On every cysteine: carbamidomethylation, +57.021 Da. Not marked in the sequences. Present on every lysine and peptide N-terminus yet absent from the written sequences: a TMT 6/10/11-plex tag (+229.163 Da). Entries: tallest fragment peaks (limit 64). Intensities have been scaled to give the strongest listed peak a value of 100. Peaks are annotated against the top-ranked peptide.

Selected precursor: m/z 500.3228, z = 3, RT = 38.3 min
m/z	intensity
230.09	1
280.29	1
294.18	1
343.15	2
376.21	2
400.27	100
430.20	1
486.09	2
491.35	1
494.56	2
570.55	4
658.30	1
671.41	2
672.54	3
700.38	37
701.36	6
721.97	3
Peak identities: none made
Interpretation: no reliable match

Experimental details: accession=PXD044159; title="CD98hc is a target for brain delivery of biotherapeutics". Taxonomy: Homo sapiens. The study engineers an Fc-based transport vehicle binding CD98hc (SLC3A2) to carry antibodies across the blood-brain barrier, and characterises its kinetics and biodistribution in knock-in mice and cynomolgus monkeys. These runs are TMT-multiplexed proteomics of isolated brain vessels (capillaries), likely used to profile membrane transporter targets such as CD98hc at the blood-brain barrier. The runs are two TMT sets, each split into 8 high-pH fractions. The digestion used trypsin. Note that the data were acquired on Orbitrap Fusion with CID fragmentation. Fragment masses are of low resolution, good to about 0.5 m/z.